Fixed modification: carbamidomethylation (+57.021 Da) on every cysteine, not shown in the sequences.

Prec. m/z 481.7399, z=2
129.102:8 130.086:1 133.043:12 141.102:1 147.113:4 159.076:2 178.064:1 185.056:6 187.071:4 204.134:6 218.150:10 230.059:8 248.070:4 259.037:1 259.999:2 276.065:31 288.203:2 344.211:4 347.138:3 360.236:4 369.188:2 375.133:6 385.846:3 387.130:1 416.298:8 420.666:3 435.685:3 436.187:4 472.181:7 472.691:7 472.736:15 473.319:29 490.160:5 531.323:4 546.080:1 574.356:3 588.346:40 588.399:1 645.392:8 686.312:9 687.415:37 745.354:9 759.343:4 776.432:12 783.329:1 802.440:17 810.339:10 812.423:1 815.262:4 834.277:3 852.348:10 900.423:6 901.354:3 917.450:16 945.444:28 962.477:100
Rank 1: unknown
Neutral mass: 961.465 Da

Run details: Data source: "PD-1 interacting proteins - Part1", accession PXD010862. Sample source (organism): Mus musculus. Sample conditions: material: CD4+ effector T cells; extract: Strep-Tactin affinity purification of PD-1 complexes. Digestion of the proteins employed trypsin. Data were collected on Orbitrap Fusion Lumos. Where isotope peaks gave a fragment's charge, it was converted to its singly charged m/z.